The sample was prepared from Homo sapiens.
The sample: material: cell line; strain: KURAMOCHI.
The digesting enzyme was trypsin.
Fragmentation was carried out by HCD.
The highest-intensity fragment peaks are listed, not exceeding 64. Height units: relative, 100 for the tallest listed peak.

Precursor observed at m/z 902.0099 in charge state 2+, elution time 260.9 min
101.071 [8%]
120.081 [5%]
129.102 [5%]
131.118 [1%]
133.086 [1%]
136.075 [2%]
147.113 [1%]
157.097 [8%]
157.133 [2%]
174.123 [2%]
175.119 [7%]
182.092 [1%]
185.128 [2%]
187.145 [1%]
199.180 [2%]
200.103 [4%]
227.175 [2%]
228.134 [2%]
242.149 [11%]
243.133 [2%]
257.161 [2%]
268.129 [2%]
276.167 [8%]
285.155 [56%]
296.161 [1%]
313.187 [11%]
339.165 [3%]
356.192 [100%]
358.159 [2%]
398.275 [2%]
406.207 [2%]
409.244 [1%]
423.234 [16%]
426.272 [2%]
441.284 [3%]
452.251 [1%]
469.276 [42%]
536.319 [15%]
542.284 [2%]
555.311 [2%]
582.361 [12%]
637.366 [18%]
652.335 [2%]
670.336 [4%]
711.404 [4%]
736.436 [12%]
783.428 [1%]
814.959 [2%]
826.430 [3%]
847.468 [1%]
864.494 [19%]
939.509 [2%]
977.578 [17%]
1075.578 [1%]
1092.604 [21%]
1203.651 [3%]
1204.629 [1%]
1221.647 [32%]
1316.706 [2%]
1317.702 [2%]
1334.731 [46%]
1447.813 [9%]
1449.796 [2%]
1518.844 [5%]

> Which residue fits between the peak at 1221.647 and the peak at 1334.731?
The peaks are 113.084 apart, matching leucine or isoleucine (L/I) with residue mass 113.084.

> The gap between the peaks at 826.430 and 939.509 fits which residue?
A gap of 113.079 fits leucine or isoleucine (L/I), residue mass 113.084.

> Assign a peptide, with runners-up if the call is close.
(carb)-LQAILEDIQVTLFTR (confidence 99%)

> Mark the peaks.
101.071 immonium Q; 120.081 immonium F; 129.102 a1; 157.097 b1; 157.133 internal AI-CO; 175.119 y1; 185.128 internal AI; 199.180 internal IL-CO; 200.103 internal QA; 227.175 internal IL; 228.134 internal QV; 242.149 internal IQ; 243.133 internal LE; 257.161 a2; 268.129 b2-NH3; 276.167 y2; 285.155 b2; 313.187 internal QAI; 339.165 b3-NH3; 356.192 b3; 358.159 internal LED; 406.207 y3-NH3; 423.234 y3; 426.272 internal QAIL; 441.284 a4; 452.251 b4-NH3; 469.276 b4; 536.319 y4; 582.361 b5; 637.366 y5; 711.404 b6; 736.436 y6; 814.959 y14-H2O++; 826.430 b7; 847.468 y7-NH3; 864.494 y7; 939.509 b8; 977.578 y8; 1075.578 y9-NH3; 1092.604 y9; 1204.629 y10-NH3; 1221.647 y10; 1317.702 y11-NH3; 1334.731 y11; 1447.813 y12; 1518.844 y13

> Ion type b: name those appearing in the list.
b1, b2, b3, b4, b5, b6, b7 and b8.

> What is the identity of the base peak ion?
The peak at m/z 356.192 comes from b3, that is, the first 3 residues (LQA), charge 1+.

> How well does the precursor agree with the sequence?
A theoretical m/z of 902.0042 puts the error at +6.3 ppm.

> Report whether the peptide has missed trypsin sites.
No.